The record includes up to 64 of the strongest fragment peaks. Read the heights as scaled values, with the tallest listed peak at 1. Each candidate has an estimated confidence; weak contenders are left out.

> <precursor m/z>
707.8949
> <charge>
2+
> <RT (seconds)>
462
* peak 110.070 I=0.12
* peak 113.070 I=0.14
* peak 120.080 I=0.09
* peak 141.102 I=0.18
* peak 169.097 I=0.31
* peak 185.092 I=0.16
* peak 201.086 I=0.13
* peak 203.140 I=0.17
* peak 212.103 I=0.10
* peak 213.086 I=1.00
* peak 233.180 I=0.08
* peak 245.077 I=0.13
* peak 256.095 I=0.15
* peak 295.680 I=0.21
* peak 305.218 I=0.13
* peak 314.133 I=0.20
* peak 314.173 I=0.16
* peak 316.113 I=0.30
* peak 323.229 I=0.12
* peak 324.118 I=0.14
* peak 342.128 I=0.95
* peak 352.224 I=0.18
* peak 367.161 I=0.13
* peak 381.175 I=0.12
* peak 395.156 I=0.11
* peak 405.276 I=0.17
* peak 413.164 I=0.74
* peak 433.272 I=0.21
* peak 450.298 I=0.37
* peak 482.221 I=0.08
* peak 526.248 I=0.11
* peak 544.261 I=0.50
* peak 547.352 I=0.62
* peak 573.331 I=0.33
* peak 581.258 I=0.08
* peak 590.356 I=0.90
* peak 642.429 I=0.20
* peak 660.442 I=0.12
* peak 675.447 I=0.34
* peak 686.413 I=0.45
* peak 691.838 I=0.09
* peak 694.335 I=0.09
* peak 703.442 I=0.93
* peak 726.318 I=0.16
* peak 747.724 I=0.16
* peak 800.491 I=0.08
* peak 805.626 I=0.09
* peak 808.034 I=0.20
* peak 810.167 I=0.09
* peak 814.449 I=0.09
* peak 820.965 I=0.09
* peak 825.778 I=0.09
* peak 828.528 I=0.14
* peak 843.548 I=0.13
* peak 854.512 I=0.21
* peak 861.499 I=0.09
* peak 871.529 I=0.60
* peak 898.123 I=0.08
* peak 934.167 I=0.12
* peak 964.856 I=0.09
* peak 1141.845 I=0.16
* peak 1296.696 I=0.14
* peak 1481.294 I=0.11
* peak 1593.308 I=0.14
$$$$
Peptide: (tmtpro)-QR(cit)LPAPDEAI [fairly confident]
PTMs: a TMTpro tag on the N-terminus and citrullination on R2 | Formula: C56[13C]7H104N14[15N]2O20 | Calculated mass: 1413.7788 Da | Precursor mass error: -2.5 ppm | Bond coverage: 6 of 9 | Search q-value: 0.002 | From protein: Glycogen phosphorylase, muscle form (PYGM, P11217) | Organism: Homo sapiens | Measured neutral mass: 1413.775 Da
Peaks accounted for:
* 203.140 = y2
* 544.261 = y5
* 433.272 = b1
* 590.356 = b2
* 703.442 = b3
* 800.491 = b4
* 871.529 = b5
* 314.173 = y3-H2O
* 526.248 = y5-H2O
* 694.335 = y7-H2O
* 573.331 = b2-NH3
* 686.413 = b3-NH3
* 854.512 = b5-NH3
* 405.276 = a1
* 675.447 = a3
* 316.113 = int DEA
* 324.118 = int PDE-H2O
* 342.128 = int PDE
* 381.175 = int PAPD
* 413.164 = int APDE
* 581.258 = int PAPDEA

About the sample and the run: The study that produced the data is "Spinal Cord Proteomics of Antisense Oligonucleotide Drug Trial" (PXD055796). The origin of the sample is Homo sapiens. Experimental condition: run type: fraction series; material: spinal cord tissue; extract: high-pH reversed-phase peptide fraction; fraction: 43. Protease used: trypsin. MS2 spectra: HCD, acquired on Orbitrap Astral.